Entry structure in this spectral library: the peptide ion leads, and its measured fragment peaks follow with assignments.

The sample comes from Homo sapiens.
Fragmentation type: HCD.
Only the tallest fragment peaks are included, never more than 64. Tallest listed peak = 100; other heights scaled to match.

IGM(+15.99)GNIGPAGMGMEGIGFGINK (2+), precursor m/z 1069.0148
110.07	12	?
120.08	21	immonium F
129.10	20	y1-H2O
136.08	15	?
143.12	12	a2
147.11	13	y1
171.11	9	b2
175.12	12	?
183.11	10	?
205.06	11	int GM(+15.99)
226.12	16	int GPA
242.15	13	?
261.16	44	y2
285.16	9	int GNI
318.15	10	b3
338.18	11	?
376.13	12	int GM(+15.99)GN
380.19	12	?
408.19	23	?
425.22	16	b5-CH4SO
431.26	39	y4
444.19	23	?
456.20	12	?
461.22	13	a5
472.19	47	b5-NH3
489.21	32	b5
521.27	12	?
538.30	20	b6-CH4SO
541.28	10	?
557.27	23	?
574.30	21	a6
578.32	14	y5
585.27	18	b6-NH3
595.32	11	b7-CH4SO
602.30	25	b6
635.35	78	y6
642.29	16	b7-NH3
656.41	11	?
748.43	10	?
751.44	16	?
805.46	36	y8
807.48	16	?
817.48	22	?
870.01	9	?
871.46	11	?
929.52	13	?
934.49	21	y9
1037.51	10	?
1122.56	46	y11
1215.61	11	?
1219.61	21	?
1253.60	14	y12
1290.63	10	?
1310.62	34	y13
1335.63	21	?
1336.65	23	?
1368.72	14	?
1382.68	18	?
1478.71	54	y15
1535.73	100	y16
1551.72	14	?
1578.80	15	?
1648.80	11	y17
1649.83	14	?
Chance of being right: 99%